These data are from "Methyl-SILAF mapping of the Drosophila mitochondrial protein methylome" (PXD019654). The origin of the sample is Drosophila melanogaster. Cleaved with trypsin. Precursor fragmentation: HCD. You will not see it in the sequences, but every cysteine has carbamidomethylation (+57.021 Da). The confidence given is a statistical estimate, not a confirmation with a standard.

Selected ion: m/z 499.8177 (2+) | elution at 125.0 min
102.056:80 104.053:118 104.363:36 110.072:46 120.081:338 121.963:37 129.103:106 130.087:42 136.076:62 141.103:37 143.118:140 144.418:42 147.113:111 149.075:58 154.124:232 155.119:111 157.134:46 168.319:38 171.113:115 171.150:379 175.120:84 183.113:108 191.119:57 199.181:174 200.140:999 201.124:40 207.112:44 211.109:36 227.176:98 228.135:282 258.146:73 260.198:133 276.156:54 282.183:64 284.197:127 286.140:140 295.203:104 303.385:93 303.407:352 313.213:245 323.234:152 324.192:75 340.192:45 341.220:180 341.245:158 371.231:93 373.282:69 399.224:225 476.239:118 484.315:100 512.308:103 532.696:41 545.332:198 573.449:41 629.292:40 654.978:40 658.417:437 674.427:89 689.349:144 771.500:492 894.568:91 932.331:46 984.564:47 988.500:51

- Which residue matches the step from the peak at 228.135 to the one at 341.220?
  The residue matching the gap of 113.085 is leucine or isoleucine (L/I), residue mass 113.084.

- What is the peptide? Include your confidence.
  NLLLGDIIK
P(correct): 99%

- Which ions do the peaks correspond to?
  147.11 → y1
260.20 → y2
373.28 → y3
545.33 → y5
658.42 → y6
771.50 → y7
228.14 → b2
341.22 → b3
129.10 → y1-H2O
130.09 → y1-NH3
211.11 → b2-NH3
324.19 → b3-NH3
200.14 → a2
284.20 → internal LLG
286.14 → internal LGD
399.22 → internal LLGD

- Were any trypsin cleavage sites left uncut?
  No.